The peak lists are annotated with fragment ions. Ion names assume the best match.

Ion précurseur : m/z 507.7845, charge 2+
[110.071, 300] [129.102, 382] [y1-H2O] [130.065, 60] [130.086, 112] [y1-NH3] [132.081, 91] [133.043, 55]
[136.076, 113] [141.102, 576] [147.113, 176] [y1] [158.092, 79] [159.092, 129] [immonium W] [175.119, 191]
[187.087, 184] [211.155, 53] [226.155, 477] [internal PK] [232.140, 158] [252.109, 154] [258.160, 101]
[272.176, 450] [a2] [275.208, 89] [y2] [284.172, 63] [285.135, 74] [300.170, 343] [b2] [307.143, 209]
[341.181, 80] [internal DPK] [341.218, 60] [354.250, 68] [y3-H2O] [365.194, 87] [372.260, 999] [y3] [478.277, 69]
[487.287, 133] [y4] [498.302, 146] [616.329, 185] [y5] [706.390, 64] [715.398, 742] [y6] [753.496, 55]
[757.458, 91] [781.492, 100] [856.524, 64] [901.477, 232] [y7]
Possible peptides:
1. LWVEDPKK	99%
Elemental formula: C48H75N11O13
Observed mass: 1013.554 Da

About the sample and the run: The sample was sourced from Homo sapiens. Experimental condition: clinical group: histologically normal; time: adult; material: testis; extract: basic reversed-phase peptide fractionation; method: basic reversed-phase fractionation, LTQ Orbitrap Elite; fraction: 10. Proteolytic enzyme: trypsin. Fragment ions were generated by HCD.